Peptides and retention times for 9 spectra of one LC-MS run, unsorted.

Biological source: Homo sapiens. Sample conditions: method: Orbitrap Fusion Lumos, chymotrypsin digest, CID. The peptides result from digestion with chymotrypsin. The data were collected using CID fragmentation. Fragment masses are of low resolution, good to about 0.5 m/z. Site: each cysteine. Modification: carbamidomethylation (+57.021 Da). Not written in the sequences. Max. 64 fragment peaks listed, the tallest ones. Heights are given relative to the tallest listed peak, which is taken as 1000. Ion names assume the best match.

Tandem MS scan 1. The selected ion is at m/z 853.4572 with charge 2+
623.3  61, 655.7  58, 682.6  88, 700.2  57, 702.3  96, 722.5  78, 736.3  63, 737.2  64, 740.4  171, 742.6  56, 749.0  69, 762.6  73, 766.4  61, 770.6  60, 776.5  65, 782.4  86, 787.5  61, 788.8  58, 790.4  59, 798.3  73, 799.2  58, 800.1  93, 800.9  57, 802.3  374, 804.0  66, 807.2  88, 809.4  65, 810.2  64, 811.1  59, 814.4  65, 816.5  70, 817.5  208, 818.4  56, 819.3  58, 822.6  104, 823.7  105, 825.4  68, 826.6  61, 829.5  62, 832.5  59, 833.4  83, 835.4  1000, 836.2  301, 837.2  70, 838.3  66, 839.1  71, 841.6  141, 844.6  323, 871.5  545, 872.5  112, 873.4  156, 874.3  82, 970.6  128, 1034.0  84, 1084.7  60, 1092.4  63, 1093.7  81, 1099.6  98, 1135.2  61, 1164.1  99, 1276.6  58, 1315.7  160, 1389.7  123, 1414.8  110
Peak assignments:
871.5: y9
970.6: y10
1099.6: y11
1315.7: y13
1414.8: y14
736.3: b6
835.4: b7
1276.6: b12
1389.7: b13
844.6: parent-H2O++
872.5: y9 13C
Peptide call: YQVSEEVPSGTVIGKL (near certain, 99%)
Elution time: 88.1 minutes

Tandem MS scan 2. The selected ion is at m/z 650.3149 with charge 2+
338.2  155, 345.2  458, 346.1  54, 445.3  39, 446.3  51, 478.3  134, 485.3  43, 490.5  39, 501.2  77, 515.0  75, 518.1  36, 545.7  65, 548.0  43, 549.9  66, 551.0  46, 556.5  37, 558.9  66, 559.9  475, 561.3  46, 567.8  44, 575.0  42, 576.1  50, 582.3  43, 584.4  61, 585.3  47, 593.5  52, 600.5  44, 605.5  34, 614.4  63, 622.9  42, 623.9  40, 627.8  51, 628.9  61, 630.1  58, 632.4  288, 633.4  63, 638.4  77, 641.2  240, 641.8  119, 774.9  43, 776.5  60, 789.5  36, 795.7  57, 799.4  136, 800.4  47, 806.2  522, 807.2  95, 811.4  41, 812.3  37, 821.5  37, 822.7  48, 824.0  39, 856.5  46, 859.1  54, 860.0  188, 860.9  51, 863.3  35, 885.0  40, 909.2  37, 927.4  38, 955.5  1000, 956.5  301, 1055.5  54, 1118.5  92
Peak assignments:
345.2: y2
501.2: y4
585.3: b5
799.4: b7
856.5: b8
955.5: b9
478.3: b9++
1118.5: b10
559.9: b10++
582.3: y5-H2O
641.2: parent-H2O++
800.4: b7 13C
956.5: b9 13C
Peptide call: RVEAEDVGVYY (near certain, 99%)
Elution time: 52.9 minutes

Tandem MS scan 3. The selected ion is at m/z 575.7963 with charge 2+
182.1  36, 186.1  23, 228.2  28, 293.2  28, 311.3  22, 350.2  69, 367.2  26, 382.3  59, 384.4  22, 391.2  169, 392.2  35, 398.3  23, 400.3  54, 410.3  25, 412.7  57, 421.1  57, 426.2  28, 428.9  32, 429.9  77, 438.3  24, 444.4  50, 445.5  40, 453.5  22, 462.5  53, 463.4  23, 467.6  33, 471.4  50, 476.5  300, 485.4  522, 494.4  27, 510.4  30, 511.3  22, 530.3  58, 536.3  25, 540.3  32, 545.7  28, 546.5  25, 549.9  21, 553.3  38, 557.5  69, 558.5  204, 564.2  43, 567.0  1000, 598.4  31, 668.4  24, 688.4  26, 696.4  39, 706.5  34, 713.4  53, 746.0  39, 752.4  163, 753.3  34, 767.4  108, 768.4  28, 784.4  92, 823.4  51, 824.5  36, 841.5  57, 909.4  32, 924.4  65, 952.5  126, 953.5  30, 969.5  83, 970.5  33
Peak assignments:
182.1: y1
367.2: y3
438.3: y4
553.3: y5
909.4: y8
398.3: b3
598.4: b5
713.4: b6
784.4: b7
841.5: b8
969.5: b9
485.4: b9++
293.2: y2-NH3
350.2: y3-NH3
536.3: y5-NH3
494.4: b4-NH3
696.4: b6-NH3
767.4: b7-NH3
823.4: b8-H2O
952.5: b9-NH3
476.5: b9-H2O++
567.0: parent-H2O++
768.4: b7-NH3 13C
953.5: b9-NH3 13C
970.5: b9 13C
Peptide call: QLRLSDAGQY (near certain, 99%)
Elution time: 39.8 minutes

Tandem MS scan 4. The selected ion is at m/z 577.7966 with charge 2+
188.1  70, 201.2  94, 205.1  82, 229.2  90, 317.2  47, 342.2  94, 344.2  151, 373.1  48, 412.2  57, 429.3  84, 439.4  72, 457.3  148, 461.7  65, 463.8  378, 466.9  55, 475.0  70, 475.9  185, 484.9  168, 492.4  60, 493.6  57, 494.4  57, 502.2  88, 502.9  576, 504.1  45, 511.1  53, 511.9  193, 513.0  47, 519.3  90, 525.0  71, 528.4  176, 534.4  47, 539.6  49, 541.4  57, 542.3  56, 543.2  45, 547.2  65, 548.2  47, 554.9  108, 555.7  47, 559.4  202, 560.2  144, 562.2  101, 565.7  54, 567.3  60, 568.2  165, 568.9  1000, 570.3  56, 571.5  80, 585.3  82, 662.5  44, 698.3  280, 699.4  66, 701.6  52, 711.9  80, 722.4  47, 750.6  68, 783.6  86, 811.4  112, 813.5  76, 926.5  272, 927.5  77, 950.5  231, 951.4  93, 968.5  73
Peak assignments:
205.1: y1
342.2: y2
585.3: y4
698.3: y5
811.4: y6
926.5: y7
463.8: y7++
528.4: y8++
229.2: b2
344.2: b3
570.3: b5
813.5: b7
950.5: b8
475.9: b8++
567.3: y4-H2O
568.2: y4-NH3
519.3: y8-H2O++
201.2: a2
429.3: a4
457.3: b4 or y3
568.9: parent-H2O++
699.4: y5 13C
927.5: y7 13C
951.4: b8 13C
Peptide call: VEDILKDHW (near certain, 99%)
Elution time: 56.3 minutes

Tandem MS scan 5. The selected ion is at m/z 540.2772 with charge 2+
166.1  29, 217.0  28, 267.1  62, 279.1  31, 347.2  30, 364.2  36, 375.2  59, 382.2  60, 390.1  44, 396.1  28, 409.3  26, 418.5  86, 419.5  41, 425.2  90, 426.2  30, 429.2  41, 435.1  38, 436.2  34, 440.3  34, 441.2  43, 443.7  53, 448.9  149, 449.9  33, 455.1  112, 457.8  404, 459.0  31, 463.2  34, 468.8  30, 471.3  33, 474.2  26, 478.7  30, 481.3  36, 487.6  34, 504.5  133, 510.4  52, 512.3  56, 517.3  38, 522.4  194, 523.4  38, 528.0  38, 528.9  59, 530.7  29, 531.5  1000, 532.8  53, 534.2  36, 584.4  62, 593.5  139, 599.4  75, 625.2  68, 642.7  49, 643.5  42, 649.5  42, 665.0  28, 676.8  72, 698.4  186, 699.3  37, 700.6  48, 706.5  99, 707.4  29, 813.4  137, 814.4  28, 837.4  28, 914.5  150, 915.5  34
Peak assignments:
166.1: y1
267.1: y2
382.2: y3
481.3: y4
625.2: y6
455.1: b4
512.3: b5
599.4: b6
698.4: b7
813.4: b8
914.5: b9
457.8: b9++
364.2: y3-H2O
463.2: y4-H2O
448.9: b9-H2O++
531.5: parent-H2O++
699.3: b7 13C
814.4: b8 13C
915.5: b9 13C
Peptide call: GRQIGSVDTF (near certain, 99%)
Elution time: 36.9 minutes

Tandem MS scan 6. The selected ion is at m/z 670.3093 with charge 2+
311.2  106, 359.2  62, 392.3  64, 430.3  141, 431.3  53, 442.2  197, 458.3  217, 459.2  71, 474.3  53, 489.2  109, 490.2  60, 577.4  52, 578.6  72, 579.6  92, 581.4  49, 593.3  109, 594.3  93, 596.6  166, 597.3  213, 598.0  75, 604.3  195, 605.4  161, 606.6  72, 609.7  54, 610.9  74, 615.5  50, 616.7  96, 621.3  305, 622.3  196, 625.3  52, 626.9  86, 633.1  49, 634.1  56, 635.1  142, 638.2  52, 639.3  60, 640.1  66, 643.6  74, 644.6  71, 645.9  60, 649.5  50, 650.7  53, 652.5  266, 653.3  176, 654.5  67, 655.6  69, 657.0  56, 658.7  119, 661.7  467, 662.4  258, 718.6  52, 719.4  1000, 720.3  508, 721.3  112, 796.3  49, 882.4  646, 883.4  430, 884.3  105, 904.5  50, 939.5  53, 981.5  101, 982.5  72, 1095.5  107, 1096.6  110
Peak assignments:
622.3: y5
719.4: y6
882.4: y7
981.5: y8
1095.5: y9
359.2: b3
458.3: b4
621.3: b5
904.5: b8
430.3: a4
593.3: a5
604.3: b5-NH3 or y5-H2O
661.7: parent-H2O++
459.2: b4 13C
720.3: y6 13C
883.4: y7 13C
982.5: y8 13C
Peptide call: FPNVYPGERTC (near certain, 99%)
Elution time: 49.0 minutes

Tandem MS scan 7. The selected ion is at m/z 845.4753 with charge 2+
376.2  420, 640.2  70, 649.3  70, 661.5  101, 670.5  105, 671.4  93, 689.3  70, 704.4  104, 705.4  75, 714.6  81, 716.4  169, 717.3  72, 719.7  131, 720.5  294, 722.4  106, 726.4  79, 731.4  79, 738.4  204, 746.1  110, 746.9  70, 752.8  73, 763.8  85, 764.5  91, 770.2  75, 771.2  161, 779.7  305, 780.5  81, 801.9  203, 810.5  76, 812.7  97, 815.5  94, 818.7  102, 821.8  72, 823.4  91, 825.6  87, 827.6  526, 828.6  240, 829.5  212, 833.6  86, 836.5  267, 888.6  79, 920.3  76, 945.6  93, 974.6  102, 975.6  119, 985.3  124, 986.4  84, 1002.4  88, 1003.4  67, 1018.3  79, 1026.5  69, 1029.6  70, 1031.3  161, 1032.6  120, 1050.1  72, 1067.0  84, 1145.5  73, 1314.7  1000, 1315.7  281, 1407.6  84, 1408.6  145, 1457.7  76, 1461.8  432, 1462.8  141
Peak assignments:
376.2: y3
716.4: y7
945.6: y9
1032.6: y10
689.3: y14++
974.6: b10
1314.7: b14
1461.8: b15
640.2: b7-H2O
779.7: b16++ or y16-H2O++
836.5: parent-H2O++
717.3: y7 13C
1315.7: b14 13C
1462.8: b15 13C
Peptide call: LVTVSSASTKGPSVFPL (near certain, 99%)
Elution time: 95.4 minutes

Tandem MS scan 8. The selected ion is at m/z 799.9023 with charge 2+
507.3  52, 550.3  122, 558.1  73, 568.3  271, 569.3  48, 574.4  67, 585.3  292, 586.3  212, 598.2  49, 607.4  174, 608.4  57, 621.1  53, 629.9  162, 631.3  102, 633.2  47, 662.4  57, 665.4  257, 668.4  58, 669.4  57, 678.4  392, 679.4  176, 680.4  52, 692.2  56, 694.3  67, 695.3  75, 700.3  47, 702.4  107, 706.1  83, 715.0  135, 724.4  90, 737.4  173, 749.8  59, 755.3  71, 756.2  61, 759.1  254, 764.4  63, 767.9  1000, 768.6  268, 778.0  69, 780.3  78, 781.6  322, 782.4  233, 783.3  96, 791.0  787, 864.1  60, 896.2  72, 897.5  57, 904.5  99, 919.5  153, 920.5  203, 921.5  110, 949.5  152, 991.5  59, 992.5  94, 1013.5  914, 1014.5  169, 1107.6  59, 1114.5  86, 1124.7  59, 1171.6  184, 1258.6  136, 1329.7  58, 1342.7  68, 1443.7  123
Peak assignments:
631.3: y5
702.4: y6
1013.5: y9
507.3: y9++
1114.5: y10
1171.6: y11
1258.6: y12
629.9: y12++
1329.7: y13
715.0: y14++
897.5: b10
1124.7: b12
1342.7: b14
1443.7: b15
706.1: y14-H2O++
568.3: b7-H2O
1107.6: b12-NH3
665.4: b8-H2O or y13++
791.0: parent-H2O++
1014.5: y9 13C
Peptide call: GLVASGTPDVARAM[Oxidation]TH (near certain, 99%)
Elution time: 30.9 minutes

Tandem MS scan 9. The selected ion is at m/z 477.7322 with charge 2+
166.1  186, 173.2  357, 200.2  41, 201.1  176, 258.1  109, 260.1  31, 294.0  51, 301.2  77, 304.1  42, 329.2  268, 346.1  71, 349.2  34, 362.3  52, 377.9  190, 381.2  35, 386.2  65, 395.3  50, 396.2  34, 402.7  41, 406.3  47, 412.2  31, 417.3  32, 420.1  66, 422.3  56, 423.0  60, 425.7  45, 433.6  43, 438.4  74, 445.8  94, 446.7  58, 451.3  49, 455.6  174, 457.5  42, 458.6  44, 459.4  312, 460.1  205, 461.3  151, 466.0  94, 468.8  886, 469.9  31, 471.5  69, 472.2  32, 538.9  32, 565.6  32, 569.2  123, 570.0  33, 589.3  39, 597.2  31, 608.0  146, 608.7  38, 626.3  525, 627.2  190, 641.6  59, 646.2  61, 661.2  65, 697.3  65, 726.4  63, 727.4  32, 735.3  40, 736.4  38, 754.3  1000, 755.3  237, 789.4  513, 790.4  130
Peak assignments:
166.1: y1
294.0: y2
569.2: y5
626.3: y6
697.3: y7
754.3: y8
377.9: y8++
201.1: b2
258.1: b3
329.2: b4
386.2: b5
789.4: b9
173.2: a2
301.2: a4
468.8: parent-H2O++
570.0: y5 13C
627.2: y6 13C
755.3: y8 13C
790.4: b9 13C
Peptide call: SLGAGSSTKM[Oxidation] (near certain, 99%)
Elution time: 12.6 minutes